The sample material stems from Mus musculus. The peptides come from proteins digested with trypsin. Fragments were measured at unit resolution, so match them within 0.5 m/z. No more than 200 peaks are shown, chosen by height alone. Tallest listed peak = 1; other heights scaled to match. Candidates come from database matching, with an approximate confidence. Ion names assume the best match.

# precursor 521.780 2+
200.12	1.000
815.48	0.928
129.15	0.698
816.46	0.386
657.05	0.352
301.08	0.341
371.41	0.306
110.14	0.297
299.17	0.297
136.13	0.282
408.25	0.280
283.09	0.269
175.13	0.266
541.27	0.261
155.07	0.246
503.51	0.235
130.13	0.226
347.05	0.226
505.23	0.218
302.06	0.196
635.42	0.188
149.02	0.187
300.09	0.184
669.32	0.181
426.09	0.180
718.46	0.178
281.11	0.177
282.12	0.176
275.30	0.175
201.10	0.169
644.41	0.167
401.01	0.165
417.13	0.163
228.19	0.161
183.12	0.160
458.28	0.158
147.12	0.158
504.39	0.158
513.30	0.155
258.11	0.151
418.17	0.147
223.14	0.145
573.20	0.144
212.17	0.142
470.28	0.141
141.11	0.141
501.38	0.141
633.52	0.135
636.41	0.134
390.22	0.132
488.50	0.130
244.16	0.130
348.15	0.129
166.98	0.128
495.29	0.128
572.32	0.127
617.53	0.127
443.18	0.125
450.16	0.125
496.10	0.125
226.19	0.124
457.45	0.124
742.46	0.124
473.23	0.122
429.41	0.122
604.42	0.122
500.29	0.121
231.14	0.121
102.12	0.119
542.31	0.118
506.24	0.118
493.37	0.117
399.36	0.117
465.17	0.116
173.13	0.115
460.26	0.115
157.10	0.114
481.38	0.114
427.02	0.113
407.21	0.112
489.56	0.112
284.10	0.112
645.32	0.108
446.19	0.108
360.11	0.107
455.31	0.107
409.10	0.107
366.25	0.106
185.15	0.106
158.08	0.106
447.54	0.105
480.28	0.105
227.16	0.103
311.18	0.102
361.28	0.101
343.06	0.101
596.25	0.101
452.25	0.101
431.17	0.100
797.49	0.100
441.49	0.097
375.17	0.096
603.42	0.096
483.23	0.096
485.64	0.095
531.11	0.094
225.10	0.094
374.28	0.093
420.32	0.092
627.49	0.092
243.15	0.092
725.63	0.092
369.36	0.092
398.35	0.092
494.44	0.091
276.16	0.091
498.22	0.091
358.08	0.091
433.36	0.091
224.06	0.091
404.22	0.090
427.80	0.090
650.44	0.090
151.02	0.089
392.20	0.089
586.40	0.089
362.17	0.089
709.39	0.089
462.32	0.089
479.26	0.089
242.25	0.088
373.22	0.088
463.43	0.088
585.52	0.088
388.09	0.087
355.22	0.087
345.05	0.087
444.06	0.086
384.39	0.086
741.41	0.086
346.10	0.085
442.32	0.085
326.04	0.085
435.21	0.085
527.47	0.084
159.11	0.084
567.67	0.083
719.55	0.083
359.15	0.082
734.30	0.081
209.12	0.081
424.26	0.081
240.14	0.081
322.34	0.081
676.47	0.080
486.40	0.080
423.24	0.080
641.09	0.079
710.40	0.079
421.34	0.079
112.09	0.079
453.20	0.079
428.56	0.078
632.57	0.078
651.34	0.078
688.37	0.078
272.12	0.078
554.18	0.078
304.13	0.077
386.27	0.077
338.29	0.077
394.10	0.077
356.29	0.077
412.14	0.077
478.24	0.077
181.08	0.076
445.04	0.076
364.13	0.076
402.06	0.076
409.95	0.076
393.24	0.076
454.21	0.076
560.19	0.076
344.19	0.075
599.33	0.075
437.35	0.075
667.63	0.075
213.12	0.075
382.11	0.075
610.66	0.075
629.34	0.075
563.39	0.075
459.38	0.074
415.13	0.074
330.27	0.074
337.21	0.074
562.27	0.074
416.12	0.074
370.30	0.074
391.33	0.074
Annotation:
- y1, 147.12
- y2, 275.30
- y3, 390.22
- y4, 505.23
- y5, 604.42
- y6, 718.46
- y7, 815.48
- b2, 228.19
- y1-H2O, 129.15
- a2, 200.12
- y6 isotope, 719.55
- y7 isotope, 816.46
Sequence: NIPNVDDKK
Match confidence: 99%
Molecular formula: C44H75N13O16
Calculated monoisotopic mass: 1041.5455 Da
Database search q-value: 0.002
Organism: Mus musculus
Stretches of unproven order: N1-I2